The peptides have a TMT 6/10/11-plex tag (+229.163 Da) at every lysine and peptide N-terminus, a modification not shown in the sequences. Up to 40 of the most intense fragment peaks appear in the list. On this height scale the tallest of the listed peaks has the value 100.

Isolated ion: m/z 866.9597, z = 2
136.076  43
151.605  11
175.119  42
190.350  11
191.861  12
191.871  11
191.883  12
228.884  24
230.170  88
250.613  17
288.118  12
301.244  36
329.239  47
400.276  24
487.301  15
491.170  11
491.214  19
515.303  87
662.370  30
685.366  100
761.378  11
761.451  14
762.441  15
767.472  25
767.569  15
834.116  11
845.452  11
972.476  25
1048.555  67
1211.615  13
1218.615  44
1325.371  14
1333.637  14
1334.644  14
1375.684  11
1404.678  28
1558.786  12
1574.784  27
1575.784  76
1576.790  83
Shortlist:
#1 VADFVTADYYLAR [99%]
Elemental formula: C78[13C]4H122N17[15N]O23; Monoisotopic mass: 1731.9035 Da; Backbone bonds with an ion: 8 of 12; Neutral mass: 1731.905 Da; Order not shown by the fragments: T6-D8, Y10-A12
Peak annotations: [(685.366, "y5+"), (230.170, "intact tag"), (515.303, "b3+"), (1048.555, "b8+"), (329.239, "b1+"), (1218.615, "y10+"), (136.076, "immonium Y"), (175.119, "y1+"), (301.244, "a1+"), (662.370, "b4+"), (1404.678, "y12+"), (972.476, "y8+"), (400.276, "b2+"), (1334.644, "y11+ iso1"), (1333.637, "y11+"), (1211.615, "b9+"), (1558.786, "b12+"), (288.118, "int. TAD")]

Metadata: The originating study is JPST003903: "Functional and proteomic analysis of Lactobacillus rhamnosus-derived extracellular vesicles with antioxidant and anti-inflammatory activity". In terms of species, the sample is from Lacticaseibacillus rhamnosus. Experimental condition: strain: BS-Pro-8 (KCTC 15876BP); material: bacterial vesicles (extracellular vesicles and cell-derived vesicles, pooled); method: TMT 6-plex, nano-LC C18, Orbitrap Exploris 480; tmt channels: extracellular vesicles and cell-derived vesicles. Digestion enzyme: trypsin. The experiment used HCD for fragmentation.